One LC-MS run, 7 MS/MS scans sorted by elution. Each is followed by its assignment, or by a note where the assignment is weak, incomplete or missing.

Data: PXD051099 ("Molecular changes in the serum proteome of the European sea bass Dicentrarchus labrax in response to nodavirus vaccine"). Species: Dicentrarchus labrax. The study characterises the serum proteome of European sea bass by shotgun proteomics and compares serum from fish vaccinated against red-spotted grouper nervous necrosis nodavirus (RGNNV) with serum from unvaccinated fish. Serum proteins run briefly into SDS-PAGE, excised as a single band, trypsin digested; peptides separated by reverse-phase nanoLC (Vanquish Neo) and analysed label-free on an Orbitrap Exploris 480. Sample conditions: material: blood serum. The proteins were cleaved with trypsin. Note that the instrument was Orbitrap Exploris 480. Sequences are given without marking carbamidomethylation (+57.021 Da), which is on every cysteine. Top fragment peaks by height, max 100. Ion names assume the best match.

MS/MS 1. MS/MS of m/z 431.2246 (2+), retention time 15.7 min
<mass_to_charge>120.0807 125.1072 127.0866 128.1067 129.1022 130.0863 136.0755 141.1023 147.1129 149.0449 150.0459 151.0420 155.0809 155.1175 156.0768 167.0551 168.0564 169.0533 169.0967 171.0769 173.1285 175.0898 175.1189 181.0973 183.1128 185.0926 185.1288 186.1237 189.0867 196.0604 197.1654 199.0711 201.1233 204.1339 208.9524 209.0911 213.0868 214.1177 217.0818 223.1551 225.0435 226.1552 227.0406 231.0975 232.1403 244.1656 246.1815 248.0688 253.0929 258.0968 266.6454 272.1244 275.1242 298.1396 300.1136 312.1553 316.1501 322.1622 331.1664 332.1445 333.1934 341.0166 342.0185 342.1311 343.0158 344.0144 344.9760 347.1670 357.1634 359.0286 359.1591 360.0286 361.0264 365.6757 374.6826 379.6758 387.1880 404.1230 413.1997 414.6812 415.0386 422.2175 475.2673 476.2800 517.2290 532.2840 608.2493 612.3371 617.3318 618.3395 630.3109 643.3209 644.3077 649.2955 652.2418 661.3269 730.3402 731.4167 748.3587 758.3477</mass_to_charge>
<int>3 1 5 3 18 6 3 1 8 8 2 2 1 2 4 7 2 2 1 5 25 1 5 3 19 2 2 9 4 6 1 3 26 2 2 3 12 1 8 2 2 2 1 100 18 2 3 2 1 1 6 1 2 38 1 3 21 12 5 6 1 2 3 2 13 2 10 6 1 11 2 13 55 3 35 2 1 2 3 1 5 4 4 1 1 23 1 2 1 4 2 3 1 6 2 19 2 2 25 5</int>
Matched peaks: {"y1": 175.1189, "y2": 232.1403, "y3": 347.1670, "y4": 475.2673, "y5": 532.2840, "y5 2+": 266.6454, "y6": 661.3269, "y6 2+": 331.1664, "y7": 748.3587, "y7 2+": 374.6826, "b2": 201.1233, "b4": 387.1880, "b6": 630.3109, "y6-H2O": 643.3209, "y6-H2O 2+": 322.1622, "y7-H2O 2+": 365.6757, "b2-H2O": 183.1128, "b3-H2O": 312.1553, "a2": 173.1285, "precursor-H2O 2+": 422.2175}
Candidate: LSEGKDGR
Match probability: 0.99
Competing matches: -
Monoisotopic mass: 860.4352 Da; Precursor mass error: -0.6 ppm; Backbone bonds with an ion: 7 of 7; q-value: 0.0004; Source protein: Vitellogenin domain-containing protein (pum2, A0A8C4GTF6); Order not shown by the fragments: none

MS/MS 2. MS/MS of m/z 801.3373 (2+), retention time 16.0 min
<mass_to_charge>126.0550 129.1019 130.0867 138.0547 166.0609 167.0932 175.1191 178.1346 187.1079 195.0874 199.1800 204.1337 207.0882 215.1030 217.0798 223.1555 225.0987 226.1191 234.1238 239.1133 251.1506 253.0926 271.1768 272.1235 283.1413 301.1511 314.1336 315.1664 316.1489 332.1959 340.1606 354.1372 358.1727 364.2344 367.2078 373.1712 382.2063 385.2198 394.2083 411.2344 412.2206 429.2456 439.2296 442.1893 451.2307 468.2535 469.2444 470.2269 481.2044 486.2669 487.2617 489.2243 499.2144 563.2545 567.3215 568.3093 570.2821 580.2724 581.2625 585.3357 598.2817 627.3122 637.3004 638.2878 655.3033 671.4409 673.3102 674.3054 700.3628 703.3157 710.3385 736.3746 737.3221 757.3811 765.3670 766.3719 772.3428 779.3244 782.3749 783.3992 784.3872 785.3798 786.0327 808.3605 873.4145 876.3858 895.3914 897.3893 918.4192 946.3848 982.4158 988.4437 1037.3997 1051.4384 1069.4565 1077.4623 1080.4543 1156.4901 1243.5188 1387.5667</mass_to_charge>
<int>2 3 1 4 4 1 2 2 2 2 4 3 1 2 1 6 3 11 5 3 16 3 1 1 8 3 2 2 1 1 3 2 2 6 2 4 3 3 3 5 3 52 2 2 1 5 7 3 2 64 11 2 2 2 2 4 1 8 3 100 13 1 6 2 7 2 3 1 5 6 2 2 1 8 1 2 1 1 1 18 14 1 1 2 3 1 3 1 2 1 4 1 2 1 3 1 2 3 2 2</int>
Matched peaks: {"y1": 175.1191, "y6": 808.3605, "y7": 895.3914, "y8": 982.4158, "y9": 1069.4565, "y10": 1156.4901, "y11": 1243.5188, "y13": 1387.5667, "b2": 215.1030, "b3": 272.1235, "y5-H2O": 703.3157, "y9-H2O": 1051.4384, "a2": 187.1079}
Candidate: VDGSSSSSSSW(+15.99)EQSR
Match probability: 0.35
Competing matches: -

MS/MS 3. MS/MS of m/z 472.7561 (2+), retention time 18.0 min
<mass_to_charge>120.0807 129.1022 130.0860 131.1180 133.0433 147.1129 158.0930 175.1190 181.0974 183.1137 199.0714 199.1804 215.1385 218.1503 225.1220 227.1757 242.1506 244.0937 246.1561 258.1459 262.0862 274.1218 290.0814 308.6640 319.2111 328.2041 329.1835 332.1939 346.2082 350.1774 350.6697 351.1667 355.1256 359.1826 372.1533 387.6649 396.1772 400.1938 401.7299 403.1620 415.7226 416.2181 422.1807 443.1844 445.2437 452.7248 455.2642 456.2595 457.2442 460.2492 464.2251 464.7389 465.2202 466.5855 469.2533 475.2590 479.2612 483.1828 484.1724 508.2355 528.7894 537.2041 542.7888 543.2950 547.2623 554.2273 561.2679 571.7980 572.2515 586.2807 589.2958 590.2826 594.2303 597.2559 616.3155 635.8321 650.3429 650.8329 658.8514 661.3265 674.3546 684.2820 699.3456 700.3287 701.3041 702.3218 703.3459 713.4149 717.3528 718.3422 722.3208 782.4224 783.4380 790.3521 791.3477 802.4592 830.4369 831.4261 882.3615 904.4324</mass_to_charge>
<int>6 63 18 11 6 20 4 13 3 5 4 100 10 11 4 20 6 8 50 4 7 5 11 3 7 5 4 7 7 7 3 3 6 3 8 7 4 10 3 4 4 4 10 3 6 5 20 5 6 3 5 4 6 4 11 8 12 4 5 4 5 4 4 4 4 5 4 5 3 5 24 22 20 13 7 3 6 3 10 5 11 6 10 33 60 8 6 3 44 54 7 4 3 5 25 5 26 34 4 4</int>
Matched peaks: {"y1": 147.1129, "y2": 218.1503, "y3": 346.2082, "y4": 475.2590, "y5": 590.2826, "y6": 718.3422, "y7": 831.4261, "y7 2+": 416.2181, "b2": 227.1757, "y1-H2O": 129.1022, "y1-NH3": 130.0860, "y3-NH3": 329.1835, "y4-H2O": 457.2442, "y6-H2O": 700.3287, "y6-NH3": 701.3041, "y6-H2O 2+": 350.6697, "y6-NH3 2+": 351.1667, "a2": 199.1804}
Candidate: ILQDQ(+0.98)QAK
Match probability: 0.80
Competing matches: ILQ(+0.98)DQQAK [0.15]

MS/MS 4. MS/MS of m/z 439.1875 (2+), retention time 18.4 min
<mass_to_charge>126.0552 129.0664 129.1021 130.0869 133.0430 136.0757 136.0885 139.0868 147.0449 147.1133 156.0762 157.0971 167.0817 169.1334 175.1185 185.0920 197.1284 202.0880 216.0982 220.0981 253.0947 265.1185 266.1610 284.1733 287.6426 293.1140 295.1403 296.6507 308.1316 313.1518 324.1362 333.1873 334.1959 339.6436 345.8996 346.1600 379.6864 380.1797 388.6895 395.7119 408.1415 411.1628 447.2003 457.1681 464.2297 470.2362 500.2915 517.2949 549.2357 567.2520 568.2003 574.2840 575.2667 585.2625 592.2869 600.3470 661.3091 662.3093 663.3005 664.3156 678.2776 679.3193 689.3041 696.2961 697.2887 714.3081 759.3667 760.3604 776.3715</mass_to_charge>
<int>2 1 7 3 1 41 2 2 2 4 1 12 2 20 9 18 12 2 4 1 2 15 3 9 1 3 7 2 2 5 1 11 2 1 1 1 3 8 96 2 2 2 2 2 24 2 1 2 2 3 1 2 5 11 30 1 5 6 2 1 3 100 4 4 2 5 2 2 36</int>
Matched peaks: {"y1": 147.1133, "y2": 284.1733, "y4": 470.2362, "y5": 585.2625, "y6": 714.3081, "b2": 293.1140, "b3": 408.1415, "y1-H2O": 129.1021, "y1-NH3": 130.0869, "y2-H2O": 266.1610, "y5-H2O": 567.2520, "y6-H2O": 696.2961, "a2": 265.1185, "immonium Y": 136.0757}
Candidate: YEDADHK
Match probability: 0.75
Competing matches: -

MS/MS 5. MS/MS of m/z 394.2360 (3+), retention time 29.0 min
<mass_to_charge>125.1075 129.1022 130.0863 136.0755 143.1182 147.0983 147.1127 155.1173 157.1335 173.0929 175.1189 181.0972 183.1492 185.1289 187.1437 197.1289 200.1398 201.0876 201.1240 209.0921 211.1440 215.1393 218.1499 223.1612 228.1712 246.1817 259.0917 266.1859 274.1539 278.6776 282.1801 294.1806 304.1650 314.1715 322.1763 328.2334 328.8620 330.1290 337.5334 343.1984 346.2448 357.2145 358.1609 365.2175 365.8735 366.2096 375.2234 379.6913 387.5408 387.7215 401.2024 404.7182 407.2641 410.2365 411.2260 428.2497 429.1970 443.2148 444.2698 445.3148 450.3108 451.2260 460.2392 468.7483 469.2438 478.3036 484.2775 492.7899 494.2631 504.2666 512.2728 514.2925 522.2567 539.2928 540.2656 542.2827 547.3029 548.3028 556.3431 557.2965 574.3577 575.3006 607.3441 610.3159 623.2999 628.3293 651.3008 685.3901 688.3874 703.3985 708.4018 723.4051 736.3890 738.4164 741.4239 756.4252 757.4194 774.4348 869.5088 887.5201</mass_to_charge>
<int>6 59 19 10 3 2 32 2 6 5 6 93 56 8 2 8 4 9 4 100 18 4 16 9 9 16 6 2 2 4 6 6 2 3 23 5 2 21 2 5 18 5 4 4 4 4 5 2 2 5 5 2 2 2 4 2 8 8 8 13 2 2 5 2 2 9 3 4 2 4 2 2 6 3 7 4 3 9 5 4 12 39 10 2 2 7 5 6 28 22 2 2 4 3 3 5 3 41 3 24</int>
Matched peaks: {"y1": 147.1127, "y2": 218.1499, "y3": 346.2448, "y4": 445.3148, "y4 2+": 223.1612, "y5": 574.3577, "y6": 703.3985, "y7": 774.4348, "y7 2+": 387.7215, "y8": 887.5201, "y9 2+": 492.7899, "y9 3+": 328.8620, "b2": 197.1289, "b3": 294.1806, "b4": 407.2641, "b5": 478.3036, "b6": 607.3441, "b7": 736.3890, "y1-H2O": 129.1022, "y1-NH3": 130.0863, "y2-H2O": 200.1398, "y2-NH3": 201.1240, "y3-H2O": 328.2334, "y5-H2O": 556.3431, "y5-H2O 2+": 278.6776, "y6-H2O": 685.3901, "y6-H2O 2+": 343.1984, "y7-H2O": 756.4252, "y8-H2O": 869.5088, "y9-NH3 2+": 484.2775, "a3": 266.1859, "a5": 450.3108, "internal PLA": 282.1801, "internal LAE": 314.1715, "internal AEE": 330.1290, "internal EVK": 357.2145, "internal EEV": 358.1609, "internal T(-18.01)PLA": 365.2175, "internal PLAE": 411.2260, "internal EVKA": 428.2497, "internal AEEV": 429.1970, "internal LAEE": 443.2148, "internal PLAEE": 540.2656}
Candidate: IT(-18.01)PLAEEVKAK
Match probability: 0.85
Competing matches: -
Monoisotopic mass: 1179.6863 Da; Precursor mass error: -0.1 ppm; Backbone bonds with an ion: 9 of 10; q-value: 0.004; Source protein: Apolipoprotein A-I (LOC127362115, A0A8P4GDQ8); Order not shown by the fragments: I1-T2

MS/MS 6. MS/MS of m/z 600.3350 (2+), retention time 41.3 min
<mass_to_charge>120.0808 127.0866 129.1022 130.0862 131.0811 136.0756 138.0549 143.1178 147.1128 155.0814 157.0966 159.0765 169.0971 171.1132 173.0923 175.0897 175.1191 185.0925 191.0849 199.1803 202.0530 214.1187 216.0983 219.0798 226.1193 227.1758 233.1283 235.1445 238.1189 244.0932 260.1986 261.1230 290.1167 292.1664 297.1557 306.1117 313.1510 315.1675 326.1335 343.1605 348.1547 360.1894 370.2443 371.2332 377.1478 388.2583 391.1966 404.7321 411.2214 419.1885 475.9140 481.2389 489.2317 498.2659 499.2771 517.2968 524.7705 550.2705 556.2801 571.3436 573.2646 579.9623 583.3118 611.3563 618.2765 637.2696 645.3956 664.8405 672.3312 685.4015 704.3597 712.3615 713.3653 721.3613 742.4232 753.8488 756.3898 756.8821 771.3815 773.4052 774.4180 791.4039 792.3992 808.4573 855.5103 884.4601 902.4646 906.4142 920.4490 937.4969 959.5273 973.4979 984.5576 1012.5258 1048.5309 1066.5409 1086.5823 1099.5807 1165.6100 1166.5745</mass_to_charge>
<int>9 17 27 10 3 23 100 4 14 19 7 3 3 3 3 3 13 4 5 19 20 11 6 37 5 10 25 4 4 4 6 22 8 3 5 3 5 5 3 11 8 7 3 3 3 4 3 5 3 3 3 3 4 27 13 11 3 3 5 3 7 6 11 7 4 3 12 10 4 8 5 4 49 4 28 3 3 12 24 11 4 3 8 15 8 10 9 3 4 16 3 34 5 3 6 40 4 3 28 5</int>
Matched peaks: {"y1": 175.1191, "y7": 902.4646, "y8": 973.4979, "y9": 1086.5823, "b2": 227.1758, "y3-NH3": 370.2443, "y6-NH3": 756.3898, "a2": 199.1803}
Candidate: ILAQ(+0.98)QEEIVR
Match probability: 0.60
Competing matches: -

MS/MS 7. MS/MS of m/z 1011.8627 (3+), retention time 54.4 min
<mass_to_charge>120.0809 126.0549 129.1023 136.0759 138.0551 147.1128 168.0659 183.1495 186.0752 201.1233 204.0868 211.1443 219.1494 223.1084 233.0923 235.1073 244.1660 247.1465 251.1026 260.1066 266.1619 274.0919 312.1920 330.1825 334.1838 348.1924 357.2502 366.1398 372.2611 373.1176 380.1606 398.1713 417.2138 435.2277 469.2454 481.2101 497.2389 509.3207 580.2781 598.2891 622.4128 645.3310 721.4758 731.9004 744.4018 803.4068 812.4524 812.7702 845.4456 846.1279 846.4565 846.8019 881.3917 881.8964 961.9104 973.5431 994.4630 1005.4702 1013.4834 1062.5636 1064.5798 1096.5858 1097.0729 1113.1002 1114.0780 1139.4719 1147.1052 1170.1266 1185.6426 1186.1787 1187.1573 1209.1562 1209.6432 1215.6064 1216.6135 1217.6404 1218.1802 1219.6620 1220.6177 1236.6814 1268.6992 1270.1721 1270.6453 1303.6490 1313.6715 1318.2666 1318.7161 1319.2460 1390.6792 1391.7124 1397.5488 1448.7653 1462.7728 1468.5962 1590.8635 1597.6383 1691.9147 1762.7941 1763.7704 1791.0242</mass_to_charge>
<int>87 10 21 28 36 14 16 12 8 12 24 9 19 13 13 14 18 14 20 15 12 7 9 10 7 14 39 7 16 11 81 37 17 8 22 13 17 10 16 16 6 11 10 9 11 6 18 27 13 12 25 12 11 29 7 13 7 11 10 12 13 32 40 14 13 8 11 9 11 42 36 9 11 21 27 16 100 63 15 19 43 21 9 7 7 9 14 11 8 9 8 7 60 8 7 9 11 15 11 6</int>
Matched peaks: {"y1": 147.1128, "y2": 244.1660, "y3": 372.2611, "y4": 509.3207, "y5": 622.4128, "y6": 721.4758, "y13": 1462.7728, "y13 2+": 731.9004, "y14": 1590.8635, "y15": 1691.9147, "y15 2+": 846.4565, "y19 2+": 1062.5636, "y20 2+": 1113.1002, "y23 2+": 1268.6992, "b2": 251.1026, "b3": 398.1713, "b4": 497.2389, "b5": 598.2891, "y1-H2O": 129.1023, "y11-H2O": 1219.6620, "y11-NH3": 1220.6177, "y22-H2O 2+": 1209.1562, "y22-NH3 2+": 1209.6432, "y23-CH4SO 2+": 1236.6814, "b2-H2O": 233.0923, "b3-H2O": 380.1606, "b5-H2O": 580.2781, "a2": 223.1084, "a4": 469.2454, "internal TPL": 312.1920, "internal FVT-H2O": 330.1825, "internal FVT": 348.1924, "internal SFVT": 435.2277, "internal PLTSM(+15.99)V": 645.3310, "immonium F": 120.0809, "immonium Y": 136.0759}
Candidate: YSFVTPLTSM(+15.99)VVTKPQGENTDVLHKPK selected as M+1
Match probability: 0.99
Competing matches: -
Monoisotopic mass: 3031.5689 Da; Backbone bonds with an ion: 15 of 26; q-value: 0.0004; Source protein: Inter-alpha-trypsin inhibitor heavy chain 3b, tandem duplicate 1 (LOC127372346, A0A8P4KPX1); Order not shown by the fragments: Y1-S2, P6-L7, S9-V12, P15-D21